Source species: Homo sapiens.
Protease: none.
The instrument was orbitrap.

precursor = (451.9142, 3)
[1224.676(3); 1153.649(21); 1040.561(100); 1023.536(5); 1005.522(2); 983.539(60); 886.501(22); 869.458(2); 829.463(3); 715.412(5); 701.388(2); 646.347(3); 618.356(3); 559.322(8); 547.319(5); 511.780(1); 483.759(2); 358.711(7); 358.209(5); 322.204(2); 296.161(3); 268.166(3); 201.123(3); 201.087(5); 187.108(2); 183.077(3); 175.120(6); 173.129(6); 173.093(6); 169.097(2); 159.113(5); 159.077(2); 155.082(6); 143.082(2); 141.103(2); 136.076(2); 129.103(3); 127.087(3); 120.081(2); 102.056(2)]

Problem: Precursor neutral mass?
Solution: Multiplying (m/z − 1.00728) by 3 gives a neutral mass of 1352.721 Da.

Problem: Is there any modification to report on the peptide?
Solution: None.

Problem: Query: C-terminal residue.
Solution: Arginine, R.

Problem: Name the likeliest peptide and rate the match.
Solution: {"EAIGPGGEVVNRR": "99%"}

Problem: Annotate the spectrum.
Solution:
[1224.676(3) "y12"; 1153.649(21) "y11"; 1040.561(100) "y10"; 1023.536(5) "y10-NH3"; 1005.522(2) "?"; 983.539(60) "y9"; 886.501(22) "?"; 869.458(2) "y8-NH3"; 829.463(3) "y7"; 715.412(5) "?"; 701.388(2) "?"; 646.347(3) "?"; 618.356(3) "?"; 559.322(8) "?"; 547.319(5) "?"; 511.780(1) "y10-H2O++"; 483.759(2) "y9-NH3++"; 358.711(7) "?"; 358.209(5) "?"; 322.204(2) "y5++"; 296.161(3) "b3-H2O"; 268.166(3) "internal IGP"; 201.123(3) "?"; 201.087(5) "b2"; 187.108(2) "?"; 183.077(3) "b2-H2O"; 175.120(6) "y1"; 173.129(6) "?"; 173.093(6) "a2"; 169.097(2) "?"; 159.113(5) "?"; 159.077(2) "?"; 155.082(6) "internal GP"; 143.082(2) "?"; 141.103(2) "?"; 136.076(2) "?"; 129.103(3) "?"; 127.087(3) "internal GP-CO"; 120.081(2) "?"; 102.056(2) "a1"]

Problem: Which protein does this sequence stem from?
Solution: Caskin-1 (CASKIN1, Q8WXD9), residues 1051 to 1063.

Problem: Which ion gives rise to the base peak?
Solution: Peak m/z 1040.561 -> y10: the last 10 residues (GPGGEVVNRR), charge 1+.

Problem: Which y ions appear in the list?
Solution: y1, y5, y7, y9, y10, y11 and y12.

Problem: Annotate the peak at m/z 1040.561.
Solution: The peak at m/z 1040.561 belongs to y10, i.e. the last 10 residues (GPGGEVVNRR), charge 1+.